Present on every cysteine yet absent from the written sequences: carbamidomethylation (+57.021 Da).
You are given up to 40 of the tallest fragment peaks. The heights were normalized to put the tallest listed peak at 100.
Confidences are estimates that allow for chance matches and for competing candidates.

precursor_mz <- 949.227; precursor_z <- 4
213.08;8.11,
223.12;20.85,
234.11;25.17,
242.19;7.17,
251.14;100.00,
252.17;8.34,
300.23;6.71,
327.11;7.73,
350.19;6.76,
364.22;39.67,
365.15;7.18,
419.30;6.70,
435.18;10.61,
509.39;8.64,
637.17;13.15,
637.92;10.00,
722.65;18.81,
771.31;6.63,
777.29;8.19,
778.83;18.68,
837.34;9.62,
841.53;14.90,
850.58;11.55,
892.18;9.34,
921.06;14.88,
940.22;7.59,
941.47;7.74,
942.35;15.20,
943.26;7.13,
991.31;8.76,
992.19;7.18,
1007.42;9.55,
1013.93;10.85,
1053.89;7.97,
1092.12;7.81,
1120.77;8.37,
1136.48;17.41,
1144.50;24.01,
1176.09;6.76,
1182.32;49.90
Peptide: LHLASLEEGHPDNAGASLVGGLVIGLHEDDETQMIR 0.90
Modifications: none | Elemental formula: C162H261N47O56S | Protein: Homoserine kinase (thrB, P04948) | Protein's organism: Bacillus subtilis | Observed mass: 3792.879 Da | Order not shown by the fragments: L1-H2, S5-L6, E7-G15, A16-S17, V19-G21, L22-I24, G25-L26, E31-Q33, M34-R36
Fragment assignments:
213.08;8.11 (unassigned),
223.12;20.85 (a2),
234.11;25.17 (b2-NH3),
242.19;7.17 (unassigned),
251.14;100.00 (b2),
252.17;8.34 (unassigned),
300.23;6.71 (unassigned),
327.11;7.73 (unassigned),
350.19;6.76 (unassigned),
364.22;39.67 (b3),
365.15;7.18 (b3 iso1),
419.30;6.70 (y3),
435.18;10.61 (b4),
509.39;8.64 (unassigned),
637.17;13.15 (y10++),
637.92;10.00 (unassigned),
722.65;18.81 (unassigned),
771.31;6.63 (b15++),
777.29;8.19 (y6),
778.83;18.68 (unassigned),
837.34;9.62 (unassigned),
841.53;14.90 (b17-H2O++ or b26+++),
850.58;11.55 (b17++),
892.18;9.34 (unassigned),
921.06;14.88 (unassigned),
940.22;7.59 (unassigned),
941.47;7.74 (unassigned),
942.35;15.20 (unassigned),
943.26;7.13 (unassigned),
991.31;8.76 (y18++),
992.19;7.18 (unassigned),
1007.42;9.55 (y8),
1013.93;10.85 (b21++),
1053.89;7.97 (y30+++),
1092.12;7.81 (unassigned),
1120.77;8.37 (y32+++),
1136.48;17.41 (y9),
1144.50;24.01 (y33+++),
1176.09;6.76 (b24++),
1182.32;49.90 (y34+++ or y23-H2O++)

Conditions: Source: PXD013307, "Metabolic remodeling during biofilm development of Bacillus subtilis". The sample comes from Bacillus subtilis subsp. subtilis NCIB 3610 = ATCC 6051 = DSM 10. Time-resolved study of metabolic remodeling during pellicle biofilm development in Bacillus subtilis, combining metabolomics, transcriptomics and proteomics. Biofilm cells were sampled at time points from 8 to 32 hours of growth; these runs are proteomic analyses of late biofilm time points. Sample details: strain: NCIB 3610; material: pellicle biofilm cells; time: 28 h. Protease used: trypsin. Precursor fragmentation: HCD. Fragment m/z values are accurate only to about 0.5.